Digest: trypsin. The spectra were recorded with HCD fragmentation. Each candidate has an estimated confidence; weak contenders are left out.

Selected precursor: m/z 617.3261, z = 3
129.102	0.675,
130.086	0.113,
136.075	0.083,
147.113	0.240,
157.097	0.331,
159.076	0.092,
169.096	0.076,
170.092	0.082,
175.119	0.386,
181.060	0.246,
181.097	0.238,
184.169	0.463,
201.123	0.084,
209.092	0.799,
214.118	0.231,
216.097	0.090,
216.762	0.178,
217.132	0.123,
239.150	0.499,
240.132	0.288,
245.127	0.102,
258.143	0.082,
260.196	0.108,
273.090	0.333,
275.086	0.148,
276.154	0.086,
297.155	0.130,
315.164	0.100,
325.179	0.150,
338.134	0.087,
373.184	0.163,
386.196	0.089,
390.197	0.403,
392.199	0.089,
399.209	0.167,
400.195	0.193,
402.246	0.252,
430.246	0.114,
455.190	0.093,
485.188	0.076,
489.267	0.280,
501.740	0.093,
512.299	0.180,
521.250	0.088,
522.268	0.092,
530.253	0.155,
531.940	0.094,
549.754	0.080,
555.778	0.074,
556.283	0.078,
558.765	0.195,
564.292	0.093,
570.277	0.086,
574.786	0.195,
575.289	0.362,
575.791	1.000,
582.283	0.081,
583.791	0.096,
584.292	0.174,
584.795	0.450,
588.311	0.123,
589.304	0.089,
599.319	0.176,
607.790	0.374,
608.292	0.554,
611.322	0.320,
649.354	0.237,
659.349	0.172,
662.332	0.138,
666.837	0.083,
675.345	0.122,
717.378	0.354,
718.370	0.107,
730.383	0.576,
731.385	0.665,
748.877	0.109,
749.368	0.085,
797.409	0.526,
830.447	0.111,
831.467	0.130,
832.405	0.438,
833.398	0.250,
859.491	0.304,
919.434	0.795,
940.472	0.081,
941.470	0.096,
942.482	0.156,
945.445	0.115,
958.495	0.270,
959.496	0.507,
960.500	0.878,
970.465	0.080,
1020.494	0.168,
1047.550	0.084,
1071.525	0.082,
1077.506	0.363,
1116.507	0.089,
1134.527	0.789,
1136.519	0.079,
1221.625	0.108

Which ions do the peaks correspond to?
y1+ = 175.119, y3+ = 399.209, y4+ = 512.299, y5+ = 649.354, y5++ = 325.179, y7+ = 859.491, y7++ = 430.246, y9+ = 1047.550, y11+ = 1221.625, y11++ = 611.322, y12++ = 675.345, y13++ = 748.877, y14++ = 797.409, y14+++ = 531.940, y12-NH3++ = 666.837, b2-H2O+ = 239.150, b2-NH3+ = 240.132, b3-NH3++ = 169.096, b10-NH3+ = 1071.525, b13-H2O++ = 717.378

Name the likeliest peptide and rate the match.
QKPFQSSSTPLHLSHR
Reliability: confident
Runners-up: none in contention
Another precursor seems to contribute: VGGTSDVEVNEK, 2+, precursor 617.30. Ions: y1+ = 147.113, b2+ = 157.097, b3+ = 214.118, y2+ = 276.154, b4+ = 315.164, y3+ = 390.197, y4+ = 489.267, y7+ = 832.405, y8+ = 919.434, y10+ = 1077.506, y11+ = 1134.527